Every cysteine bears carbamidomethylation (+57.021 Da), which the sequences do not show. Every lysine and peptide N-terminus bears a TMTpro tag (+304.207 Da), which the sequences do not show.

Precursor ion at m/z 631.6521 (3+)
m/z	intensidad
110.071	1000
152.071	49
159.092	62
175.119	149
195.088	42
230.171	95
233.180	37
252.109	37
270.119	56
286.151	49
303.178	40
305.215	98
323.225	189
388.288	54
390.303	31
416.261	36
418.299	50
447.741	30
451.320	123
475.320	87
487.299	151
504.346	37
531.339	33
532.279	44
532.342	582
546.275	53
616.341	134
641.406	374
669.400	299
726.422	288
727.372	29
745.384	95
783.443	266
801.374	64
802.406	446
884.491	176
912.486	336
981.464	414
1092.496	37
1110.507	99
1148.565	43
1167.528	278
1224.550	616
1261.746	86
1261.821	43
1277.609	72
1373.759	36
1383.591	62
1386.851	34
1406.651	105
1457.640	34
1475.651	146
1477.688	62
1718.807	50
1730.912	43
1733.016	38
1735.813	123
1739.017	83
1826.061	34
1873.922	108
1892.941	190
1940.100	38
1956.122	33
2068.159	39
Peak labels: no assignments
Ranking: none found

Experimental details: The sample was obtained from Rattus norvegicus. Conditions of this sample: material: hippocampus; time: young adult (8 weeks old at start); tmt mix: ethanol gavage and water gavage rats; fraction: 14. The digest was prepared with trypsin. Data were collected on Q Exactive HF.